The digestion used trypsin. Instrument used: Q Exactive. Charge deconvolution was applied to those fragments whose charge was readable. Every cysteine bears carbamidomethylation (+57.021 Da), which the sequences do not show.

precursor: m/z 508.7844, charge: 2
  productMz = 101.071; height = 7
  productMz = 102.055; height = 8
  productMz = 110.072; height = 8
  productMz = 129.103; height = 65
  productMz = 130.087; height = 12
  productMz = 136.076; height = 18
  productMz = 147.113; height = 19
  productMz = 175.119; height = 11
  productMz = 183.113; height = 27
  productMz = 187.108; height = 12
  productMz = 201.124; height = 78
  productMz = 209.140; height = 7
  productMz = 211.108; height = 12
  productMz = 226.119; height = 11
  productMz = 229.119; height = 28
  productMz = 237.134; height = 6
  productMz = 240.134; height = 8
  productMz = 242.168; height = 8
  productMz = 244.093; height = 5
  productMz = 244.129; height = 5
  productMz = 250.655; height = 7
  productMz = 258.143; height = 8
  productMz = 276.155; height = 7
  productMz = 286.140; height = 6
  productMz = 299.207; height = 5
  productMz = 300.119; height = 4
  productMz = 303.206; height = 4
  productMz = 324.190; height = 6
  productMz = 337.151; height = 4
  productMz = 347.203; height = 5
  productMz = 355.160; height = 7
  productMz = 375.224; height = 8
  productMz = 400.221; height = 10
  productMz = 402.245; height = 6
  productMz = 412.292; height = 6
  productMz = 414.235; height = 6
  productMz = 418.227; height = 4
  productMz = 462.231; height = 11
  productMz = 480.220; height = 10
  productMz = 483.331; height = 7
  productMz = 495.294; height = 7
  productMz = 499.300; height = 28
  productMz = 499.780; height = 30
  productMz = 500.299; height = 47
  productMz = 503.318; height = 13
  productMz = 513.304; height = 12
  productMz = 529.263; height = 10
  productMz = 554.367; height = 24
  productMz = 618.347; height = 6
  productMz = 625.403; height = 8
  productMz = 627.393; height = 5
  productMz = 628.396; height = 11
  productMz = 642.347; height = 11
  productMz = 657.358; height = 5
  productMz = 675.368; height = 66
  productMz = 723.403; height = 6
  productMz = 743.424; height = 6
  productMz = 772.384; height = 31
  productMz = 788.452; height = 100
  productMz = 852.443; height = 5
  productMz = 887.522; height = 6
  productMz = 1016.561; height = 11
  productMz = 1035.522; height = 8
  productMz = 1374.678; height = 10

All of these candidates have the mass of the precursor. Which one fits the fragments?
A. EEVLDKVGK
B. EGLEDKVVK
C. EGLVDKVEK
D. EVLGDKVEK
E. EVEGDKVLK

Answer: D, EVLGDKVEK.

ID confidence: confident, 99%
Assignments: 102.055 = a1; 129.103 = y1-H2O; 130.087 = y1-NH3; 147.113 = y1; 201.124 = a2; 211.108 = b2-H2O; 229.119 = b2; 244.129 = DK internal; 258.143 = y2-H2O; 276.155 = y2; 286.140 = LGD internal; 324.190 = b3-H2O; 375.224 = y3; 400.221 = GDKV internal; 414.235 = LGDK internal; 499.780 = p-H2O 2+; 503.318 = y4; 618.347 = y5; 642.347 = b6; 657.358 = y6-H2O; 675.368 = y6; 723.403 = b7-H2O; 788.452 = y7; 852.443 = b8-H2O; 887.522 = y8; 1016.561 = p